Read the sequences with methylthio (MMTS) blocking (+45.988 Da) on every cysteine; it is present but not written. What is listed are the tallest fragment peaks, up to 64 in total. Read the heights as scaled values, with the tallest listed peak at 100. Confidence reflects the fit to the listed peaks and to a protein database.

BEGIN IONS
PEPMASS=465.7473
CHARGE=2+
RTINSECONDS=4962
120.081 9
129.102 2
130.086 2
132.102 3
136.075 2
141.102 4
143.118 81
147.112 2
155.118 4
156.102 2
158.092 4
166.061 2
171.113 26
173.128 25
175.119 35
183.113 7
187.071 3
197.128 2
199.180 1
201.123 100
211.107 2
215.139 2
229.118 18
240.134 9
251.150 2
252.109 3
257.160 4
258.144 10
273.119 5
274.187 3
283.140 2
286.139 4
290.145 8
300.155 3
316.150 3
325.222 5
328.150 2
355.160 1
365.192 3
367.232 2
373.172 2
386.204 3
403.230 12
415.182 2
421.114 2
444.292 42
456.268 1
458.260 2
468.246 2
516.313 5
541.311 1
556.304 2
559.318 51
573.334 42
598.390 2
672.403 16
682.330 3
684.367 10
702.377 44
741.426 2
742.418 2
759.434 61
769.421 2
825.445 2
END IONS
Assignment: DLEGLIDR (secure, 99%)
Calculated mass: 929.4818 Da; Explained intensity: 41%; Species: Marchantia polymorpha; Neutral mass: 929.480 Da; Order not fixed by the main ion series: D1-L2
Fragment annotation: 158.092 = y1-17; 175.119 = y1; 187.071 = int EG; 201.123 = a2; 211.107 = b2-18; 229.118 = b2; 273.119 = y2-17; 290.145 = y2; 300.155 = int LEG; 386.204 = y3-17; 403.230 = y3; 415.182 = b4; 516.313 = y4; 556.304 = y5-17; 573.334 = y5; 684.367 = y6-18; 702.377 = y6
Looks chimeric with: GLSLDGLVR/2 at m/z 465.27, with 171.113 = b2; 258.144 = b3; 274.187 = y2; 444.292 = y4; 559.318 = y5; 672.403 = y6; 759.434 = y7

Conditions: This sample is of Marchantia polymorpha origin. Peptides were generated by digestion with trypsin. Mass spectrometer Orbitrap Exploris 480, fragmentation HCD.